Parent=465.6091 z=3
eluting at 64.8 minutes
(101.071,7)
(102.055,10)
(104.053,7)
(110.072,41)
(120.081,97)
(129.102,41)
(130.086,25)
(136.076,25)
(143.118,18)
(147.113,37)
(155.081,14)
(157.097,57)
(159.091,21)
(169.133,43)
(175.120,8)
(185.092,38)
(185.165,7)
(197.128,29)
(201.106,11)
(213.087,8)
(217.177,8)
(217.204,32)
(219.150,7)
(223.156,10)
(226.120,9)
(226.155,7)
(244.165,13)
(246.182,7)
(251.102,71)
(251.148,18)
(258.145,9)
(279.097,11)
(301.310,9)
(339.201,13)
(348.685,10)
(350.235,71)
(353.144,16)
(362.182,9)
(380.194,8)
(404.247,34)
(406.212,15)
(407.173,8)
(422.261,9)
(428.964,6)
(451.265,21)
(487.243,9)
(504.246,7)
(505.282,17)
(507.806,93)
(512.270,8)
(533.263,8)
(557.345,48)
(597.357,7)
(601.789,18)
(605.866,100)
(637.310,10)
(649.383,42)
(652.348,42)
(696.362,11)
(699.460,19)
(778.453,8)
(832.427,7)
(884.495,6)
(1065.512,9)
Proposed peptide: PSPVLSDGVVRLR (confidence 99%)
Molecular formula: C61H107N19O18 | Mass error: +0.9 ppm | Matched intensity: 39% | Backbone bonds with an ion: 7 of 12 | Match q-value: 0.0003 | Measured neutral mass: 1393.805 Da
Ions assigned: 157.097 is a_2, 175.120 is y_1, 185.092 is b_2, 350.235 is y_6++, 404.247 is y_11+++, 451.265 is y_8++, 507.806 is y_9++, 512.270 is PVLSD internal, 557.345 is y_10++, 597.357 is y_11-NH3++, 605.866 is y_11++, 649.383 is y_12++, 696.362 is b_7, 699.460 is y_6, 884.495 is y_8-NH3

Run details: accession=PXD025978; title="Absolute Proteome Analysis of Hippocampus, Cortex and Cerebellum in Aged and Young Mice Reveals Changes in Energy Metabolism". The sample derives from Mus musculus. The sample: strain: C57BL/10J; extract: SDS lysate, MED FASP LysC and trypsin digest. The protease used was trypsin. Setup: Q Exactive HF, HCD.